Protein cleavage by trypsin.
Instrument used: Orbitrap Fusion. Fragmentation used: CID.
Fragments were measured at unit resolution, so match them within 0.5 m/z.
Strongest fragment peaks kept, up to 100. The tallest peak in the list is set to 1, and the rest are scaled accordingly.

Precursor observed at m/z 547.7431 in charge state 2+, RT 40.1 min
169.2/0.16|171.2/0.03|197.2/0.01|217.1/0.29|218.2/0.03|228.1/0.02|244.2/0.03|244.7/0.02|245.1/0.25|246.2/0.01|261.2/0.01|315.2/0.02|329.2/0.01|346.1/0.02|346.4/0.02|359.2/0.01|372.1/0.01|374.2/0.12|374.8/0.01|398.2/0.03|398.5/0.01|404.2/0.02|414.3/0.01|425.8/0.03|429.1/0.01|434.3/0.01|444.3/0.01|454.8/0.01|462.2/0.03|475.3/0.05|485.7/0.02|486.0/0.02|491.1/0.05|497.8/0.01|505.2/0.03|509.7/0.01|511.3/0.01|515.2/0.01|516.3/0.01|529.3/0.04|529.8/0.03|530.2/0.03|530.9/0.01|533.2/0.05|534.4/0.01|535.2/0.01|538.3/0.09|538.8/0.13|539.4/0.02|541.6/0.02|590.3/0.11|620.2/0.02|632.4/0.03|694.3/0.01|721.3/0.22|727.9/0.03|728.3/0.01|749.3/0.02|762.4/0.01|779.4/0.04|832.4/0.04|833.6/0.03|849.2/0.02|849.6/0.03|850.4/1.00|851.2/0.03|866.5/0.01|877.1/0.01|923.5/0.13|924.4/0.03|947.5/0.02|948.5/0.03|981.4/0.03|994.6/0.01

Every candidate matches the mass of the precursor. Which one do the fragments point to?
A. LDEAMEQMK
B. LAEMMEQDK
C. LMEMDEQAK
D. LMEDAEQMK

Which one? C, LMEMDEQAK. Series b and y, matched ions: 6 for A, 4 for B, 16 for C and 9 for D.

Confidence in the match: very strong, 99%
Annotated peaks: 850.4 (y7); 217.1 (a2); 245.1 (b2); 721.3 (y6); 538.8 (parent-H2O^2); 374.2 (b3); 590.3 (y5); 475.3 (y4); 832.4 (y7-H2O); 851.2 (y7 13C); 505.2 (b4); 948.5 (b8); 981.4 (y8); 425.8 (y7^2)